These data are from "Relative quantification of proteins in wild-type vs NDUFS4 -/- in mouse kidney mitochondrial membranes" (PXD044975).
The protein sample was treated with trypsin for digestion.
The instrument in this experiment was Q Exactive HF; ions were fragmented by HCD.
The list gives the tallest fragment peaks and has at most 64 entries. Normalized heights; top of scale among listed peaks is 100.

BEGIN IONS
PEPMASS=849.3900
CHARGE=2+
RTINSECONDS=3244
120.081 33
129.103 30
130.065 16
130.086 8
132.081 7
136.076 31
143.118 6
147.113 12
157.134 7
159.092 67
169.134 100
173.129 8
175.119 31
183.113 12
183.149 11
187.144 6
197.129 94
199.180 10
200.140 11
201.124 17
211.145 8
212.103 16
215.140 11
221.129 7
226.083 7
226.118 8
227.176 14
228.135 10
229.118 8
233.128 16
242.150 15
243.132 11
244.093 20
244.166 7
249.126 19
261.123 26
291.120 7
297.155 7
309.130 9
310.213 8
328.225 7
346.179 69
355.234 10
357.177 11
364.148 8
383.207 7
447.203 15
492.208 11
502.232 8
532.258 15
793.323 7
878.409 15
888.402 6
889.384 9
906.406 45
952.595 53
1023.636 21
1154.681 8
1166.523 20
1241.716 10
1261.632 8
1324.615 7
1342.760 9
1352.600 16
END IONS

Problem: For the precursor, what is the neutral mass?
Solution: 1696.765 Da = 2 × (m/z − 1.00728).

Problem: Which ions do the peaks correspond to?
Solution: 249.13 [y2] | 346.18 [y3] | 532.26 [y4] | 309.13 [b3] | 793.32 [b8] | 906.41 [b9] | 502.23 [b10^2+] | 1166.52 [b11] | 1352.60 [b12] | 291.12 [b3-H2O] | 888.40 [b9-H2O] | 889.38 [b9-NH3] | 878.41 [a9] | 383.21 [internal-WPV] | 447.20 [internal-PYW] | 136.08 [immonium Y] | 159.09 [immonium W]

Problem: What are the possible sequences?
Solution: HGNPNSEGLPYWPVM
Posterior probability: 99%

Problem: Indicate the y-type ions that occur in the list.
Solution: y2, y3 and y4.

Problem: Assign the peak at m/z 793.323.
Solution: m/z 793.323 is labelled b8, which refers to the first 8 residues (HGNPNSEG), charge 1+.

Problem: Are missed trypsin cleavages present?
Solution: No site was missed.

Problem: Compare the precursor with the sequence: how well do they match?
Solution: Compared with the calculated m/z (849.3907), the error amounts to -0.8 ppm.